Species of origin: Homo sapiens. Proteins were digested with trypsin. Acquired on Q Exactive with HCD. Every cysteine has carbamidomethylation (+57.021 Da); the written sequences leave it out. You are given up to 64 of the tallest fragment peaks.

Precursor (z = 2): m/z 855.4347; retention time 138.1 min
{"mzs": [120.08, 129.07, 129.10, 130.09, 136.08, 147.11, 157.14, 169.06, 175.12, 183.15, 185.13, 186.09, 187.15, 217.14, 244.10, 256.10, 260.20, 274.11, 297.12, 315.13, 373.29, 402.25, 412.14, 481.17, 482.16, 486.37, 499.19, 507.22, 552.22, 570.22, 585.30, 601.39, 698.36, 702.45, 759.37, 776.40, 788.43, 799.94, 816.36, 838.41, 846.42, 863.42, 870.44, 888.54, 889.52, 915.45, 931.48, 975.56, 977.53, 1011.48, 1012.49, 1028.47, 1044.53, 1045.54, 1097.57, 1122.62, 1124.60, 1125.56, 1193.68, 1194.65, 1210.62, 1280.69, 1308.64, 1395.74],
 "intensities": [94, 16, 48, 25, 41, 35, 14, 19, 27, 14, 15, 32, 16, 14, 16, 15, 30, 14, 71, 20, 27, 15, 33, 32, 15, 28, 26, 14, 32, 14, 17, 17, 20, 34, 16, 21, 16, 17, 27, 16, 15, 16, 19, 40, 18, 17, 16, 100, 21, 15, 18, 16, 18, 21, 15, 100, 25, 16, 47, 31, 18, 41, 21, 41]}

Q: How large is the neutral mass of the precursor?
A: 1708.855 Da, where the mass equals 2 times (m/z − 1.00728).

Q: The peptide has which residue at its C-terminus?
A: K (lysine).

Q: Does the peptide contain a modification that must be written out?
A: No modifications to list.

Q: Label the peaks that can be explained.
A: 147.11: y1 +K | 260.20: y2 +L | 373.29: y3 +L | 486.37: y4 +L | 601.39: y5 +D | 702.45: y6 +T | 888.54: y7 +W | 975.56: y8 +S | 1122.62: y9 +F | 1193.68: y10 +A | 1280.69: y11 +S | 1395.74: y12 +D | 698.36: y12++ | 315.13: b3 +EGQ | 129.10: y1-H2O | 130.09: y1-NH3 | 169.06: b2-H2O | 297.12: b3-H2O | 412.14: b4-H2O | 499.19: b5-H2O | 570.22: b6-H2O | 846.42: parent-H2O++ | 244.10: int QD | 120.08: imm(F)

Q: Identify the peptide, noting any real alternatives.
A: EGQDSAFSWTDLLLK
P(correct): 0.99

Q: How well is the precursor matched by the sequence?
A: theoretical_mz=855.4227; error=+14.0 ppm.

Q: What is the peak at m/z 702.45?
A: The ion at m/z 702.45 is y6, corresponding to the last 6 residues (TDLLLK), charge 1+.

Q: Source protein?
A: Methionine--tRNA ligase, cytoplasmic (MARS1, P56192), residues 627 to 641.

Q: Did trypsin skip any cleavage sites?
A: It has none.